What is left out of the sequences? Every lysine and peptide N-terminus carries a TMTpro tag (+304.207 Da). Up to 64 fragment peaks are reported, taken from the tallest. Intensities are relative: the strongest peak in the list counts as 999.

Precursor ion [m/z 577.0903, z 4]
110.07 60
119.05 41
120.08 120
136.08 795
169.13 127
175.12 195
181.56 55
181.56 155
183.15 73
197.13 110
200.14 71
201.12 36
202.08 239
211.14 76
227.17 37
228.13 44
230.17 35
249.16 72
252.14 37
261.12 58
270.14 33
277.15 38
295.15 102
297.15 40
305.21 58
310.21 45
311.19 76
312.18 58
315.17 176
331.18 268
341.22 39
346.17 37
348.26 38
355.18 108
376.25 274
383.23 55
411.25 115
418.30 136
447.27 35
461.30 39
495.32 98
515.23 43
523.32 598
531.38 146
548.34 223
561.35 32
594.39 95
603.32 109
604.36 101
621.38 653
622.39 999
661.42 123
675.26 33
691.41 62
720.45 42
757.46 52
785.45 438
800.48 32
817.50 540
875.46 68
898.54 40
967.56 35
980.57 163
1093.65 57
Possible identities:
* AFVYLSNLLYPVPLVHR (prob. 99%)
PTMs: only the fixed ones; Explained intensity: 80%; Bonds covered: 13 of 16; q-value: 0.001; Protein: Kinesin-like protein KIF1A (KIF1A, Q12756); Precursor neutral mass: 2304.332 Da
Peak labels: imm H (110.07) | imm F (120.08) | imm Y (136.08) | int(PV-CO) (169.13) | y1 (175.12) | int(PL-CO) (183.15) | int(PV) (197.13) | int(NL-CO) (200.14) | int(LS) (201.12) | int(SN) (202.08) | int(PL) (211.14) | int(LL) (227.17) | int(NL) (228.13) | int(YL-CO) (249.16) | int(YP) (261.12) | int(YL) (277.15) | y2-NH3 (295.15) | int(LSN-H2O) (297.15) | intact tag (305.21) | int(VPL) (310.21) | y5²⁺ (311.19) | y2 (312.18) | int(LSN) (315.17) | int(NLL) (341.22) | a1 (348.26) | b1 (376.25) | y3 (411.25) | int(PLVH) (447.27) | a2 (495.32) | b2 (523.32) | a3 (594.39) | y5-NH3 (604.36) | y5 (621.38) | b3 (622.39) | y6 (720.45) | a4 (757.46) | b4 (785.45) | y7-NH3 (800.48) | y7 (817.50) | b5 (898.54) | b6-H2O (967.56) | y8 (980.57) | y9 (1093.65)

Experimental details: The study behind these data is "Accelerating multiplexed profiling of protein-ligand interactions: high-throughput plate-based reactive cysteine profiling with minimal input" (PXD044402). Taxon: Homo sapiens. Experimental condition: strain: HEK293T; material: cell lysate; extract: DBIA-labelled cysteine peptides, streptavidin enrichment. Enzyme: trypsin. Fragment spectra were generated by HCD and measured on Orbitrap Eclipse.